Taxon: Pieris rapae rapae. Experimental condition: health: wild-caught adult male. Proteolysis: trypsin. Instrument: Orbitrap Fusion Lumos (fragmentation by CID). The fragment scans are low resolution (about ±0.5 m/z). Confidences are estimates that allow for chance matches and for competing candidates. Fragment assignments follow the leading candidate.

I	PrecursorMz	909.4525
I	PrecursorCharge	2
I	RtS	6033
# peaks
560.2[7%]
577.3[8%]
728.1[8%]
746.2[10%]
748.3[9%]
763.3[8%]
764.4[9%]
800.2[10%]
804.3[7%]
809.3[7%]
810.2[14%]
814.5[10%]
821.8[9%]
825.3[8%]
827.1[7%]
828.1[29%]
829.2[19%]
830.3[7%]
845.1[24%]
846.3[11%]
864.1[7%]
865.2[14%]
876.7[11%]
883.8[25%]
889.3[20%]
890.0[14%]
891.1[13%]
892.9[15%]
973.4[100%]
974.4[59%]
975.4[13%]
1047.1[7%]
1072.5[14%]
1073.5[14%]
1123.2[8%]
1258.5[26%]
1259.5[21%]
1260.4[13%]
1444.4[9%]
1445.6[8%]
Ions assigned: y4 at 577.3; y6 +SV at 763.3; y8 +PL at 973.4; y9 +V at 1072.5; y10 +W at 1258.5; b6 at 746.2; b6-H2O at 728.1; b7-H2O at 827.1; y8+i at 974.4; y10+i at 1259.5
Assignment: TNSAWWVPLSVLC[Carbamidomethyl]ER
Certainty: very strong, 99%
PTMs: carbamidomethylation on C13 | Formula: C82H124N22O23S | Intensity explained: 42% | Bond coverage: 5 of 14 | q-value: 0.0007 | Precursor neutral mass: 1816.890 Da